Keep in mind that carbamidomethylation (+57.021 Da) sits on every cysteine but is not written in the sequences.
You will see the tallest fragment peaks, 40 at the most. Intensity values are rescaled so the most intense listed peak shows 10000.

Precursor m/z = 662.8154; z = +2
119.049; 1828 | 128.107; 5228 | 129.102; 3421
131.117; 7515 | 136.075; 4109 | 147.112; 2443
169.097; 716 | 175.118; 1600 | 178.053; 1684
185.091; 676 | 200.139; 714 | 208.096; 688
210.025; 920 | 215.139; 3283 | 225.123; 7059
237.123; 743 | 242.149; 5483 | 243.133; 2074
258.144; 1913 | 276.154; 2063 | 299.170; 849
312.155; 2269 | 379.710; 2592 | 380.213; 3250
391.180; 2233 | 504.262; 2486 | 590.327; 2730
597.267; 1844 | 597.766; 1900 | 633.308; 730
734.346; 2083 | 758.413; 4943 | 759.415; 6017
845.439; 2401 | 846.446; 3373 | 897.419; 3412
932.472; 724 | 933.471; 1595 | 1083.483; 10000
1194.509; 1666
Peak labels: 129.102 y(1)-H2O; 136.075 imm. Y; 147.112 y(1); 215.139 EL-CO internal; 225.123 b(2)-NH3; 242.149 b(2); 243.133 EL internal; 258.144 y(2)-H2O; 276.154 y(2); 299.170 b(3); 391.180 y(3); 504.262 y(4); 597.267 y(10)-H2O²⁺; 597.766 y(10)-NH3²⁺; 633.308 y(5); 734.346 y(6); 897.419 y(7); 1083.483 y(9); 1194.509 y(10)-NH3
Peptide call: LQGEYTELN[+0.9840]EK
Confidence in the match: very strong
Modifications: deamidation on N9 | Molecular formula: C57H89N13O23 | Explained intensity: 53% | Backbone bonds with an ion: 9 of 10 | Protein: Myosin-2 heavy chain (mhcA, P08799) | Protein positions: 1064-1074 | Species: Dictyostelium discoideum | Measured neutral mass: 1323.616 Da

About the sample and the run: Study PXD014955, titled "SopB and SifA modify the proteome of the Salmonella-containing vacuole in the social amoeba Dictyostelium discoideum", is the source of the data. The study's record names Dictyostelium discoideum and Salmonella enterica subsp. enterica serovar Typhimurium str. 14028S. Recorded for this sample: fraction: gel slice 1. Peptides were generated by digestion with trypsin. Instrument = Q Exactive; fragmentation = HCD.